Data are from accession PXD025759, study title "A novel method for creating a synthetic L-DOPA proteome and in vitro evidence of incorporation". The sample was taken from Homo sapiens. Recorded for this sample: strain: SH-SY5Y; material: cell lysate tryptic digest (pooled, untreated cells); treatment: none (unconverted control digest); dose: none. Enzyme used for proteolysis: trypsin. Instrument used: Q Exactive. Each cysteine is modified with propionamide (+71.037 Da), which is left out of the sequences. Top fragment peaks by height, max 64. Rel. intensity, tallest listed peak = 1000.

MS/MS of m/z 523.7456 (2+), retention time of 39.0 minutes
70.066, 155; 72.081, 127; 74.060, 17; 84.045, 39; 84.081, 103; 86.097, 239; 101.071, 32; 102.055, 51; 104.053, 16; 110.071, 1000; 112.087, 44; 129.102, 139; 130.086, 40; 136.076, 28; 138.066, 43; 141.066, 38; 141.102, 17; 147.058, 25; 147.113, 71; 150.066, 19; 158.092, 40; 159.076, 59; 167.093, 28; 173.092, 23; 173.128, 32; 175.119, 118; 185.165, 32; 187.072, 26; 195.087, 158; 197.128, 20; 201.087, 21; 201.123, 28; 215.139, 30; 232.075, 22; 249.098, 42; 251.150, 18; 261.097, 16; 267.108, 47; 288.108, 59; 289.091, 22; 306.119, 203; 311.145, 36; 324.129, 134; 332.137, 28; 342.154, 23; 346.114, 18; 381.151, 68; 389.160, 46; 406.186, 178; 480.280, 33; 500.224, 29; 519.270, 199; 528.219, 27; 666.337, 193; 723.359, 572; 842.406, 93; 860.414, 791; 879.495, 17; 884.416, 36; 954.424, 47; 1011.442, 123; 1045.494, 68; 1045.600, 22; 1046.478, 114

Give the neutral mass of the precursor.
The m/z less the proton mass (1.00728), all multiplied by 2, is 1045.477 Da.

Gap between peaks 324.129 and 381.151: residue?
Taking the difference yields 57.022, in agreement with glycine (G), residue mass 57.021.

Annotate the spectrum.
* 84.045 = immonium E-H2O
* 86.097 = immonium L/I
* 102.055 = immonium E
* 110.071 = immonium H
* 112.087 = immonium R-NH3
* 158.092 = y1-NH3
* 159.076 = a2
* 167.093 = internal HG-CO
* 175.119 = y1
* 187.072 = b2
* 195.087 = internal HG
* 232.075 = internal GC
* 249.098 = internal EH-H2O
* 267.108 = internal EH
* 306.119 = b3-H2O
* 324.129 = b3
* 332.137 = y2-NH3
* 342.154 = internal HGF
* 381.151 = b4
* 389.160 = y3-NH3
* 406.186 = y3
* 500.224 = a5
* 519.270 = y4
* 528.219 = b5
* 666.337 = y5
* 723.359 = y6
* 860.414 = y7
* 1046.478 = precursor

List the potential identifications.
* GEHGFIGCR (confidence 99%)

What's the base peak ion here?
Assignment for m/z 110.071: immonium H, i.e. the immonium ion of histidine.

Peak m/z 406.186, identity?
You are looking at y3 at m/z 406.186, which corresponds to the last 3 residues (GCR), charge 1+.

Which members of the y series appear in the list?
y1, y3, y4, y5, y6 and y7.